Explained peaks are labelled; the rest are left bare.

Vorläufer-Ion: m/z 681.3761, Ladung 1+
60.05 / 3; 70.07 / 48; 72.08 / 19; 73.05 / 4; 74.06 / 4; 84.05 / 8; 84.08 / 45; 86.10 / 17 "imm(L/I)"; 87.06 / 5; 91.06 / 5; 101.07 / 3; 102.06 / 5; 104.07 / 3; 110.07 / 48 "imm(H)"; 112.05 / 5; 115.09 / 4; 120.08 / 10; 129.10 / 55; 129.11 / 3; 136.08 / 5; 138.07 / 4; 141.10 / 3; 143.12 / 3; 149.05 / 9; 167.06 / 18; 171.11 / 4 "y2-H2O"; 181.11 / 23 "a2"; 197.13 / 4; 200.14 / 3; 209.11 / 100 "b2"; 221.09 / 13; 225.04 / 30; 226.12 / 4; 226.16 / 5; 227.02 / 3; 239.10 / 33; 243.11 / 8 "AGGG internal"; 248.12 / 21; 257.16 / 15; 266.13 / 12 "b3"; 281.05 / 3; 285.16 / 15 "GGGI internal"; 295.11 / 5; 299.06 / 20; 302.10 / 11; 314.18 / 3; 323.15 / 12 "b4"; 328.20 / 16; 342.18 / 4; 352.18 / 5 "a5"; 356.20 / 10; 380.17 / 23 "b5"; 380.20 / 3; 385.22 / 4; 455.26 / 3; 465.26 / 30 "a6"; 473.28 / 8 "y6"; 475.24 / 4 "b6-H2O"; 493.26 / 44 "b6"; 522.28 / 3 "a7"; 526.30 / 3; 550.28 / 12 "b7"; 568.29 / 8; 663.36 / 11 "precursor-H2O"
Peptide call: HAGGGIGL
How sure: 99%
Modifications: none | Chemical formula: C29H48N10O9 | Calculated monoisotopic mass: 680.3606 Da | Precursor mass error: +12.1 ppm | Explained intensity: 43% | Bonds covered: 6 of 7 | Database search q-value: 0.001 | Source protein: Aspartate--tRNA ligase, cytoplasmic (DARS1, P14868) | Position in protein: 466-473 | Taxon: Homo sapiens | Observed mass: 680.369 Da

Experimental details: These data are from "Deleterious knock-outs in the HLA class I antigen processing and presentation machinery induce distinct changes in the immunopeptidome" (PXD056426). Sample origin: Homo sapiens. Sample conditions: strain: HAP1; material: cultured cells; extract: HLA class I immunopeptides (W6/32 immunoprecipitation). Protease: none. MS instrument: Q Exactive HF | fragmentation: HCD.